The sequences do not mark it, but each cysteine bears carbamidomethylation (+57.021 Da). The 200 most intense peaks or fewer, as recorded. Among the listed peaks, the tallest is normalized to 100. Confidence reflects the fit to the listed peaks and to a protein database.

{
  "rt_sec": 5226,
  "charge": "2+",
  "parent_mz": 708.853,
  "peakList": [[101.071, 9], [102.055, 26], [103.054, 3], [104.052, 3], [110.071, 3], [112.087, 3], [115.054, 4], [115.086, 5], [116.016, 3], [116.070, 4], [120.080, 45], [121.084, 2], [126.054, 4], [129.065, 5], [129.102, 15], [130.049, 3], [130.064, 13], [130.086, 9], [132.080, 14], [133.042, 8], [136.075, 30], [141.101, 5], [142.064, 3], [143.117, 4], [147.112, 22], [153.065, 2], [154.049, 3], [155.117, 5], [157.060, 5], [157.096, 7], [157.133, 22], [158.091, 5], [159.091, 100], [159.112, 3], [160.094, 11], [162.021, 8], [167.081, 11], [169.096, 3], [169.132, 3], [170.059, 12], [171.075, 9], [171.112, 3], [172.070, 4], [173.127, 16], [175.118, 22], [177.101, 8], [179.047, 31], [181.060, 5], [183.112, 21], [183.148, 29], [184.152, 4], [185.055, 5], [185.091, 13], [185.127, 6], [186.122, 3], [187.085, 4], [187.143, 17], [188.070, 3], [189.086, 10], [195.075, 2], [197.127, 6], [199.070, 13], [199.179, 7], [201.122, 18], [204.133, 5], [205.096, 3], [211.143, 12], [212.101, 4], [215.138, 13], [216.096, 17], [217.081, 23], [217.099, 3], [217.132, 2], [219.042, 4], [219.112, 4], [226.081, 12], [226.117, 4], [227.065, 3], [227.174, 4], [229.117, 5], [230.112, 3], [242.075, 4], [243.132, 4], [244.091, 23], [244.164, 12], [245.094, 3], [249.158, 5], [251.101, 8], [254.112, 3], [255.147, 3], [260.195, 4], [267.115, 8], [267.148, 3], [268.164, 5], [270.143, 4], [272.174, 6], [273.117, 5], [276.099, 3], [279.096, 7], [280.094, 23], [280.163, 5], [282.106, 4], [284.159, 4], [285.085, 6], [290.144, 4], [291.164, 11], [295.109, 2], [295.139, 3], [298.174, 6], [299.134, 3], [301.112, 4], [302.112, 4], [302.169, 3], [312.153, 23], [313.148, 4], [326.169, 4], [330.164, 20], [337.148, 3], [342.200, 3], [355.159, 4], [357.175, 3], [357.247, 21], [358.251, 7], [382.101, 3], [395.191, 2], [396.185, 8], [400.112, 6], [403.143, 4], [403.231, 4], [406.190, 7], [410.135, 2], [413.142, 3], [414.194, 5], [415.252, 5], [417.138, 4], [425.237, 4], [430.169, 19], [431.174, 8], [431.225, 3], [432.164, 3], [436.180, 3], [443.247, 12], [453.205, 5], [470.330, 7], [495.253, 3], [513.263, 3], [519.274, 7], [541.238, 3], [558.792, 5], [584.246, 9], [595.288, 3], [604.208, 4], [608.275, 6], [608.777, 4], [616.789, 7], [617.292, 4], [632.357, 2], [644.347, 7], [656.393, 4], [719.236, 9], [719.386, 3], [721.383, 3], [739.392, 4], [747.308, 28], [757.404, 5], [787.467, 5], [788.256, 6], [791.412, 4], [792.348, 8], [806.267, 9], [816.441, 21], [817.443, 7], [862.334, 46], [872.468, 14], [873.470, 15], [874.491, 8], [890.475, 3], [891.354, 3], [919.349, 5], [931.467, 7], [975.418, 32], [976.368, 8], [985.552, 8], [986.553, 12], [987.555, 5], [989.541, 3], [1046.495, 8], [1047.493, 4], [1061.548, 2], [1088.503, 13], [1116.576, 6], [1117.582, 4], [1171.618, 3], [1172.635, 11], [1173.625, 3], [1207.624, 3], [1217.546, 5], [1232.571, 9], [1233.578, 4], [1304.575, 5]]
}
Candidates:
#1 AIWDDPSLLDSGK (99%)
Modifications: none | Elemental formula: C63H97N15O22 | Cleavages seen: 11 of 12 | Species: Brugia malayi | Neutral mass: 1415.691 Da | Order not shown by the fragments: A1-I2
Labelled peaks: 159.091 Imm-W | 147.112 y1 | 157.133 a2 | 816.441 y8 | 129.102 y1-H2O | 160.094 Imm-W 13C | 291.164 y3 | 130.086 y1-NH3 | 1232.571 y11 | 1046.495 y10 | 519.274 y5 | 931.467 y9 | 406.190 y4 | 616.789 y11++ | 817.443 y8 13C | 608.275 y11-NH3++ | 185.127 b2 | 204.133 y2 | 617.292 y11++ 13C | 1233.578 y11 13C | 1047.493 y10 13C | 608.777 y11-NH3++ 13C | 719.386 y7 | 186.122 y2-H2O | 632.357 y6
Another precursor seems to contribute: NEWISEADLPIK (2+), giving 244.091 b2 | 260.195 y2 | 357.247 y3 | 430.169 b3 | 470.330 y4 | 656.393 y6 | 872.468 y8 | 985.552 y9

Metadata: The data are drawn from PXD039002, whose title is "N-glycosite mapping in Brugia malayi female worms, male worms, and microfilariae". The material is from Brugia malayi. Proteins were digested with trypsin. MS/MS on Q Exactive, fragmentation by HCD.